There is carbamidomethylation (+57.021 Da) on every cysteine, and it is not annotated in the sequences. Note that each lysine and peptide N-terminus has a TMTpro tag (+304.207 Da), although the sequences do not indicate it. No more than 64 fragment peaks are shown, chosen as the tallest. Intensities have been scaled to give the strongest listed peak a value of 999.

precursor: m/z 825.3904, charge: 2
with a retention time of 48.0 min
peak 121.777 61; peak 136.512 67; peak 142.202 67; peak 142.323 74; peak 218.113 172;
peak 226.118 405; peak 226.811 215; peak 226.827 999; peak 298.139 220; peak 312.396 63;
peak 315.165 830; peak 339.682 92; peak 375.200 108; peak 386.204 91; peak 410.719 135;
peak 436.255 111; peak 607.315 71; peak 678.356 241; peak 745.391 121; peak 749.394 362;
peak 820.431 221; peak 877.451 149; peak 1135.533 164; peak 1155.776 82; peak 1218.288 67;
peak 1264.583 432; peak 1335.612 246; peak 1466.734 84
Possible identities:
- MGGGAAAGT[Formyl]EEAPQA	high
Formula: C61[13C]7H109N17[15N]2O26S
Calculated monoisotopic mass: 1648.7687 Da
Mass error: -1.5 ppm
Intensity explained: 62%
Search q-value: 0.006
Species: Bdellovibrio bacteriovorus
Neutral mass: 1648.766 Da
Residues the ladder does not order: T9-E10, Q14-A15
Identified fragments: 218.113 [y2] | 315.165 [y3] | 386.204 [y4] | 436.255 [b1] | 607.315 [b4] | 678.356 [b5] | 749.394 [b6] | 820.431 [b7] | 877.451 [b8] | 1135.533 [b10] | 1264.583 [b11] | 1335.612 [b12] | 298.139 [y3-NH3] | 226.118 [internal PQ]

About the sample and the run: Proteins were proteolysed with trypsin. The spectra were recorded on Orbitrap Fusion Lumos.